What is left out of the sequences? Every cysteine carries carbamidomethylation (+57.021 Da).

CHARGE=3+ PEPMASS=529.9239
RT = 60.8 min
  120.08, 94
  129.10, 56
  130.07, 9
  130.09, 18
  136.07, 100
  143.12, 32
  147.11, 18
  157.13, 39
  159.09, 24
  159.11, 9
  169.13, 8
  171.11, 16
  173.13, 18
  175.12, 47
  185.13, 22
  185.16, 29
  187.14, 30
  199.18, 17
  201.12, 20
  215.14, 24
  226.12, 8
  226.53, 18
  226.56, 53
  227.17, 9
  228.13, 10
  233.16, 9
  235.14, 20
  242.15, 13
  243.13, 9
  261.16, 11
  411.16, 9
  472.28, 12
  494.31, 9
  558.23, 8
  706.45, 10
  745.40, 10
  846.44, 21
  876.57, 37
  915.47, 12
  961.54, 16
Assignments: y1+ +K 147.11, y2+ +N 261.16, y7+ 915.47, y1-H2O+ 129.10, y1-NH3+ 130.09, a2+ 235.14, int(SDAH) 411.16, imm. F 120.08, imm. Y 136.07
Peptide candidates:
1. VYSDAHFVFFNNK	fairly high, 90%
Modifications: none | Monoisotopic mass: 1586.7518 Da | Precursor error: -1.2 ppm | Bond coverage: 3 of 12 | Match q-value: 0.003 | Measured neutral mass: 1586.750 Da

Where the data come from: Digested with trypsin. Mass spectrometer: Orbitrap Exploris 480.